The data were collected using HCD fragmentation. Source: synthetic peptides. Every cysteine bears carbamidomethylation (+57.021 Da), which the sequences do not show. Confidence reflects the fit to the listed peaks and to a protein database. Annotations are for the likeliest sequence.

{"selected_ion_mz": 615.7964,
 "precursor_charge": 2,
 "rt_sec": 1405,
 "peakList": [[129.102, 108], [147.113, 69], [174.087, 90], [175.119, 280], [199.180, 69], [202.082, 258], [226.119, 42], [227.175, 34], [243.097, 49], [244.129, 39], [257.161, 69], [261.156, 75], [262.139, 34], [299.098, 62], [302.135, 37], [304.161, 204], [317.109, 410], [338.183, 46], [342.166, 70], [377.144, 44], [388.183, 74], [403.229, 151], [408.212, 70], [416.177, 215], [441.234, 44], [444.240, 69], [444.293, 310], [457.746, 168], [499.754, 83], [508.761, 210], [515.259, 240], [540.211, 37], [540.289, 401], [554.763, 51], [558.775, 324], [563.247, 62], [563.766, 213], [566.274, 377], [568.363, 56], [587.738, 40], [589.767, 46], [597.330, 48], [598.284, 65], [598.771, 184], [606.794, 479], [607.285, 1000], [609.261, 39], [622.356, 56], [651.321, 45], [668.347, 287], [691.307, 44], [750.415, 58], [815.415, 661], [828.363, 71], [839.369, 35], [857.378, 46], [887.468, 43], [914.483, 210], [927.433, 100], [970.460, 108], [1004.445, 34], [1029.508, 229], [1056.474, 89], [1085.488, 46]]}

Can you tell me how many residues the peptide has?
10 residues in total.

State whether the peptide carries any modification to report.
Modifications to report: none.

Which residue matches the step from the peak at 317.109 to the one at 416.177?
Observed difference: 99.068. Matching residue: valine (V). Residue mass: 99.068.

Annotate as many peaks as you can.
y1 +R 175.12, y2 +E 304.16, y3 +V 403.23, y4 +H 540.29, y5 +Q 668.35, y6 +F 815.42, y6^2 408.21, y7 +V 914.48, y7^2 457.75, y8 +D 1029.51, y8^2 515.26, y9^2 +S 558.78, b2 +NS 202.08, b3 +D 317.11, b4 +V 416.18, b5 +F 563.25, b6 +Q 691.31, b7 +H 828.36, b8 +V 927.43, b9 +E 1056.47, y5-NH3 651.32, b3-H2O 299.10, a2 174.09, a4 388.18, prec-H2O^2 606.79, prec-NH3^2 607.29, int. SDV 302.14

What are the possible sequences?
NSDVFQHVER - almost certain

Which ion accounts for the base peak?
The peak at m/z 607.285 is prec-NH3^2: the whole peptide after loss of ammonia.

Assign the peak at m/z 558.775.
For m/z 558.775, the assignment is y9^2: the last 9 residues (SDVFQHVER), charge 2+.

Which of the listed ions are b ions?
b2, b3, b4, b5, b6, b7, b8 and b9.

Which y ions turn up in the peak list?
y1, y2, y3, y4, y5, y6, y7, y8 and y9.